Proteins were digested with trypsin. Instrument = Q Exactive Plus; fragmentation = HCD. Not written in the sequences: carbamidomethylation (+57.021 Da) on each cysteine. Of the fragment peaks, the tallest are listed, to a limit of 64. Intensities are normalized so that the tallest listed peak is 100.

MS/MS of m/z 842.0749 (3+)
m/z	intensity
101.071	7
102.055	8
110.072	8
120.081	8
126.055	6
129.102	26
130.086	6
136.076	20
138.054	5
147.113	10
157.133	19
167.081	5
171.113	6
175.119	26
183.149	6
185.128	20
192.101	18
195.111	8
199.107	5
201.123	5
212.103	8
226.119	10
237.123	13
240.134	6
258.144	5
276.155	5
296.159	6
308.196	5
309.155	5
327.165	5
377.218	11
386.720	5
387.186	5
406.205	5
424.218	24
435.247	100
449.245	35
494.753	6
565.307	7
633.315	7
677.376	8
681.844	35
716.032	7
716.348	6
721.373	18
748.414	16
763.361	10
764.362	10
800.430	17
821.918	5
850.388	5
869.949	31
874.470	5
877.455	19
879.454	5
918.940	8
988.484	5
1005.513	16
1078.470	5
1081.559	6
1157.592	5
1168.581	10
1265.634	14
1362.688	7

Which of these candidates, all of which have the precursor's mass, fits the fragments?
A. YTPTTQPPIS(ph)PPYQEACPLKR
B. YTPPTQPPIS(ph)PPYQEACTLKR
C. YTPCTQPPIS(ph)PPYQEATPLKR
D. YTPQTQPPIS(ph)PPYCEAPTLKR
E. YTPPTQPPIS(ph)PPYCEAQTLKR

Choice B (YTPPTQPPIS(ph)PPYQEACTLKR). Looking at matched b and y ions, we get 2 for A, 11 for B, 1 for C, 1 for D and 8 for E.

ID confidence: highly likely
Assignments: 101.071 imm(Q), 102.055 imm(E), 136.076 imm(Y), 175.119 y1, 237.123 a2, 296.159 int. TPP, 308.196 int. PPI, 309.155 int. PTQ-18, 327.165 int. PTQ, 424.218 int. PPTQ, 494.753 y8-17^2, 633.315 y10^2, 677.376 y5, 681.844 y11^2, 716.348 y12-98^2, 748.414 y6, 869.949 y15-98^2, 877.455 y7, 918.940 y15^2, 988.484 y8-17, 1005.513 y8, 1081.559 y19-98^2, 1168.581 y9, 1265.634 y10, 1362.688 y11